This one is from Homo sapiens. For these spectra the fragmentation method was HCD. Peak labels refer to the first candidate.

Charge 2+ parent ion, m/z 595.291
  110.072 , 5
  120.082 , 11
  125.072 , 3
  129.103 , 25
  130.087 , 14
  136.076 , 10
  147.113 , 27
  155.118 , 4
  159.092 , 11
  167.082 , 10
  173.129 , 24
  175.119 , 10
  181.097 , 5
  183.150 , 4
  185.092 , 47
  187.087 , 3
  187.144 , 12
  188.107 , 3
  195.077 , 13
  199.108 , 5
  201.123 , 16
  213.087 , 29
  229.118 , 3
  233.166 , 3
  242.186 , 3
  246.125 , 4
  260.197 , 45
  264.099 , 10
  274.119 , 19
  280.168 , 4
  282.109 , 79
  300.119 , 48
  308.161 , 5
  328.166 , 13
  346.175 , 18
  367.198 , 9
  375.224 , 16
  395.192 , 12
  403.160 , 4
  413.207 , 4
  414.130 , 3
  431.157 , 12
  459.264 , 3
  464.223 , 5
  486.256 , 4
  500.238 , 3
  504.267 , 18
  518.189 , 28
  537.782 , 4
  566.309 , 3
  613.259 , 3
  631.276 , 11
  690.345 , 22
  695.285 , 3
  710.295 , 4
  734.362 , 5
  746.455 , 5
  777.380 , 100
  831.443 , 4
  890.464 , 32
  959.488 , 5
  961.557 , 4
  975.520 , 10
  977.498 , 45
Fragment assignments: y1+ 147.113; y2+ 260.197; y3+ 375.224; y4+ 504.267; y5+ 690.345; y6+ 777.380; y7+ 890.464; y8+ 977.498; y9++ 537.782; b2+ 213.087; b3+ 300.119; b4+ 413.207; b5+ 500.238; y1-H2O+ 129.103; y1-NH3+ 130.087; y2-H2O+ 242.186; y4-H2O+ 486.256; y8-H2O+ 959.488; b2-H2O+ 195.077; b3-H2O+ 282.109; b4-H2O+ 395.192; a2+ 185.092; internal SI-CO 173.129; internal SI 201.123; internal DI 229.118; internal SW-CO 246.125; internal SW 274.119; internal SWE 403.160; internal WED 431.157; internal SWED 518.189; imm. W 159.092
Proposed peptides:
- DPSISWEDIK | confident, 99%
Calculated mass: 1188.5663 Da; Intensity explained: 77%; Cleavages seen: 9 of 9; Source protein: 2-Hydroxyacid oxidase 1 (HAO1, Q9UJM8); Organism: Homo sapiens; Neutral mass: 1188.567 Da; Order not shown by the fragments: none